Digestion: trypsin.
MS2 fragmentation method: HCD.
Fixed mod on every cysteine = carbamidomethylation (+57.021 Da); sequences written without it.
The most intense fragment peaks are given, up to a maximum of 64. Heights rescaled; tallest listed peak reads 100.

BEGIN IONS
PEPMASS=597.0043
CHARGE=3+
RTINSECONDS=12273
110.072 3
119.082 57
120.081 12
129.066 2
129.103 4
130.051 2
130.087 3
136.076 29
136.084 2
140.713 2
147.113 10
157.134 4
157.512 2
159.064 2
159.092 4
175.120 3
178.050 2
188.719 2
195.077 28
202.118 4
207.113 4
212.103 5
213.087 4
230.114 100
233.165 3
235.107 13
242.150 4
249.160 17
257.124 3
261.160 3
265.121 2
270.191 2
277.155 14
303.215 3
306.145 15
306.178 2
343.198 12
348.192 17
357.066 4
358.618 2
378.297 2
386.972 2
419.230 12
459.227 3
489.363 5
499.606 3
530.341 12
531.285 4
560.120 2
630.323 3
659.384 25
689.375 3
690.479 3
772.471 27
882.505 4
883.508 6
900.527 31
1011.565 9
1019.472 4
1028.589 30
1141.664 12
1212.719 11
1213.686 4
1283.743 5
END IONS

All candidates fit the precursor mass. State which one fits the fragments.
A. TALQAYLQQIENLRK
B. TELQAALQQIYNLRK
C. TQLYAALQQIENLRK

The answer is TQLYAALQQIENLRK, option C. Compare the matched b and y ions: 8 for A, 4 for B and 12 for C.

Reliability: secure, 99%
What each peak is:
147.113  y1
303.215  y2
530.341  y4
659.384  y5
772.471  y6
900.527  y7
1028.589  y8
1141.664  y9
1212.719  y10
1283.743  y11
230.114  b2
343.198  b3
129.103  y1-H2O
130.087  y1-NH3
883.508  y7-NH3
1011.565  y8-NH3
212.103  b2-H2O
213.087  b2-NH3
630.323  b6-H2O
202.118  a2
207.113  YA-CO internal
235.107  YA internal
242.150  QL internal
249.160  LY-CO internal
257.124  QQ internal
270.191  LR internal
277.155  LY internal
306.145  YAA internal
348.192  LYA internal
419.230  LYAA internal
136.076  Y immonium